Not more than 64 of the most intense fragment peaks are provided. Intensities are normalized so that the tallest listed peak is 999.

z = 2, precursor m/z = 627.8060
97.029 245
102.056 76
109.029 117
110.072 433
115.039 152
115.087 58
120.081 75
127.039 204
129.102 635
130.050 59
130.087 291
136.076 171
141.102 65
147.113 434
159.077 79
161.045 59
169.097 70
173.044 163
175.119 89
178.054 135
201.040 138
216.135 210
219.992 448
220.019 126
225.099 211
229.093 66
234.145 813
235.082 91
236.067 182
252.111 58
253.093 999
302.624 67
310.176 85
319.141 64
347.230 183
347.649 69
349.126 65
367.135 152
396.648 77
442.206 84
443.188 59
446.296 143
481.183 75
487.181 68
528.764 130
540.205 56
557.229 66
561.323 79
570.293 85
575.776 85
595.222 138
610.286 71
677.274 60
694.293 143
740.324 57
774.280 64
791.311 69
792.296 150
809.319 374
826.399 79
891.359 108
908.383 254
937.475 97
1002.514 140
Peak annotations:
| m/z | ion |
|---|---|
| 147.113 | y1 |
| 234.145 | y2 |
| 347.230 | y3 |
| 446.296 | y4 |
| 561.323 | y5 |
| 1002.514 | y9 |
| 570.293 | y10++ |
| 253.093 | b2 |
| 367.135 | b3 |
| 481.183 | b4 |
| 595.222 | b5 |
| 694.293 | b6 |
| 347.649 | b6++ |
| 809.319 | b7 |
| 908.383 | b8 |
| 129.102 | y1-H2O |
| 130.087 | y1-NH3 |
| 216.135 | y2-H2O |
| 235.082 | b2-H2O |
| 349.126 | b3-H2O |
| 791.311 | b7-H2O |
| 792.296 | b7-NH3 |
| 396.648 | b7-NH3++ |
| 891.359 | b8-NH3 |
| 225.099 | a2 |
| 229.093 | int(NN) |
| 252.111 | int(HN) |
| 442.206 | int(NNNV) |
| 443.188 | int(NNVD) |
| 110.072 | Imm-H |
Best match: DHNNNVDVISK [99%]
Elemental formula: C51H83N17O20; Calculated mass: 1253.6000 Da; Precursor error: -2.1 ppm; From protein: Protein transport protein SEC16, putative (PF3D7_1119900, Q8IIG8); Position in protein: 500-510; Protein's organism: Plasmodium falciparum; Measured neutral mass: 1253.597 Da

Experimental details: The sample analysed here came from Plasmodium falciparum 3D7. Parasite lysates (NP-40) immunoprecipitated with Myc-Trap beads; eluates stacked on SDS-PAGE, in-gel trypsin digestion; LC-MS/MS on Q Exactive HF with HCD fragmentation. The sample: treatment: Myc-Trap immunoprecipitation; extract: anti-Myc immunoprecipitate eluate. Proteolysis: trypsin. The instrument in this experiment was Q Exactive HF; ions were fragmented by HCD.